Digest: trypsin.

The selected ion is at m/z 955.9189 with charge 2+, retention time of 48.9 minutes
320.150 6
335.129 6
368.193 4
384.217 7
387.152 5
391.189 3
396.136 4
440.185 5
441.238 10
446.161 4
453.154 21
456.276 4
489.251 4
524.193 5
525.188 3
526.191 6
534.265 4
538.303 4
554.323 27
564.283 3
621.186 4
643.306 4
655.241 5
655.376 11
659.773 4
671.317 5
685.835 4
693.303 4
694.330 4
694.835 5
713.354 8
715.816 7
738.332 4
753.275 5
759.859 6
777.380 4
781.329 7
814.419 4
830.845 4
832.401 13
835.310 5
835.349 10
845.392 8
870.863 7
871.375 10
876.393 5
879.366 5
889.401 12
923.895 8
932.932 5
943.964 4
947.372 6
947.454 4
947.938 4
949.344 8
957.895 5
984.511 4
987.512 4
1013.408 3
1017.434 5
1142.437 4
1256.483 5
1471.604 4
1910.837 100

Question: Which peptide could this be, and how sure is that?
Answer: AVAQAITDEAC(cam)KEAGFDD
Assignment confidence: very strong, 99%
Competing matches: -

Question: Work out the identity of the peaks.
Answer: 396.136 y3, 453.154 y4, 524.193 y5, 781.329 y7, 1256.483 y11, 835.349 y15++, 870.863 y16++, 441.238 b5, 554.323 b6, 655.376 b7, 694.330 b13++, 889.401 b17++, 384.217 int. AQAI, 694.835 b13++ isotope

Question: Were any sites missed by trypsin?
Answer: 1 altogether: after K12.

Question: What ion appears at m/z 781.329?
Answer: The ion y7 gives the peak at m/z 781.329; it corresponds to the last 7 residues (KEAGFDD), charge 1+.

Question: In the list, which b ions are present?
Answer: b5, b6, b7, b13 and b17.